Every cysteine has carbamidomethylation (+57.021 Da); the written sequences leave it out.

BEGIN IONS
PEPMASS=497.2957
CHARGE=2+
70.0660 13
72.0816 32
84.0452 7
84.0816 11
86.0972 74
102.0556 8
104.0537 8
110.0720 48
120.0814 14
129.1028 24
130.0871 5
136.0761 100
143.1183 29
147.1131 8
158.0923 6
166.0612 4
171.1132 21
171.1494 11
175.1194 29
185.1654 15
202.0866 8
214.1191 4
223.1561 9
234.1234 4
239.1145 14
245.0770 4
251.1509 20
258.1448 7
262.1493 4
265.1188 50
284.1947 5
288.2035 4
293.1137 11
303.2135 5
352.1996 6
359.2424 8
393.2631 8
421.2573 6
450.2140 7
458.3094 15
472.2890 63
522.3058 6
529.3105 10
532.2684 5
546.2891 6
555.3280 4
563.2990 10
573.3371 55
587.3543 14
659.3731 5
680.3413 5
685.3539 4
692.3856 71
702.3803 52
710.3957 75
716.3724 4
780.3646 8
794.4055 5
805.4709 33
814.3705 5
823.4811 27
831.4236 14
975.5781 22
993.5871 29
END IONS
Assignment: GILHTPISR (0.99)
Modified residues: none | Error: +0.1 ppm | Explained intensity: 55% | Bonds covered: 6 of 8 | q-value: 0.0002 | Species: Sordaria macrospora
Matched peaks:
y6: 710.3957
L/I immonium: 86.0972
y6-H2O: 692.3856
y4: 472.2890
y5: 573.3371
H immonium: 110.0720
y7-H2O: 805.4709
precursor: 993.5871
y1: 175.1194
a2: 143.1183
y7: 823.4811
b2: 171.1132
int LH: 251.1509
int HT: 239.1145
P immonium: 70.0660
int LH-CO: 223.1561
a4: 393.2631
b5: 522.3058
b4: 421.2573
int LHT: 352.1996
y1-NH3: 158.0923
b3: 284.1947
y2: 262.1493
y5-H2O: 555.3280

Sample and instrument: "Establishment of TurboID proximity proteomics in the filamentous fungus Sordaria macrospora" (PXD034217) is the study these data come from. Sample from Sordaria macrospora. Recorded for this sample: material: mycelium; medium: Sordaria Westergaard's medium with 50 nM biotin and 40 mg/L arginine; time: 4 days growth; treatment: biotin boost 10 µM, 30 min; extract: biotin affinity purification (Strep-Tactin). Enzyme: trypsin. Mass spectrometer: Q Exactive HF. The peak lists were processed by MaxQuant, which moves fragments of known charge to their 1+ m/z.